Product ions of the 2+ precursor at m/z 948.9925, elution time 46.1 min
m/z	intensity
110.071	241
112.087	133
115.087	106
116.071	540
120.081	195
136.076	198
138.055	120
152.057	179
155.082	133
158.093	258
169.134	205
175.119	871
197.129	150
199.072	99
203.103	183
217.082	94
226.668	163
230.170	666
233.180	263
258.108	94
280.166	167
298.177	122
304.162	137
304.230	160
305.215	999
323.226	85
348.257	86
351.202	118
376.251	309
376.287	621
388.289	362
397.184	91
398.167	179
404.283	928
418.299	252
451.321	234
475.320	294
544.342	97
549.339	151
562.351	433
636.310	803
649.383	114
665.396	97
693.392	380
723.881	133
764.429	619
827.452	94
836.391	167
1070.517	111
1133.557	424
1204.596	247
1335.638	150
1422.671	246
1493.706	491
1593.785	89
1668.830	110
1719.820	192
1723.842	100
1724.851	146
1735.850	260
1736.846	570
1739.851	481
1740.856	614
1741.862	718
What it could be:
1. (tmtpro)-VASMAPVTAEGFQER	0.99
Mods: a TMTpro tag on the N-terminus; Molecular formula: C76[13C]7H134N20[15N]2O26S; Theoretical neutral mass: 1895.9736 Da; Bonds covered: 9 of 14; Protein match: Cytoplasmic 60S subunit biogenesis factor ZNF622 (ZNF622, Q969S3); Measured neutral mass: 1895.970 Da; Residues whose order the peaks leave open: P6-T8, A9-E10, G11-Q13
What each peak is: 112.087 R-NH3 immonium | 120.081 F immonium | 158.093 y1-NH3 | 169.134 int. PV-CO | 175.119 y1 | 197.129 int. PV | 258.108 int. QE | 280.166 int. PVT-H2O | 298.177 int. PVT | 304.162 y2 | 305.215 whole tag | 376.287 a1 | 404.283 b1 | 475.320 b2 | 544.342 b3-H2O | 562.351 b3 | 636.310 y5 | 665.396 a4 | 693.392 b4 | 764.429 b5 | 836.391 y7 | 1133.557 y10 | 1204.596 y11 | 1335.638 y12 | 1422.671 y13 | 1493.706 y14

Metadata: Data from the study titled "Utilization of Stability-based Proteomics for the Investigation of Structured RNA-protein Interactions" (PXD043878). The sample material stems from Homo sapiens. Protease: trypsin. Acquisition: HCD on Orbitrap Exploris 480.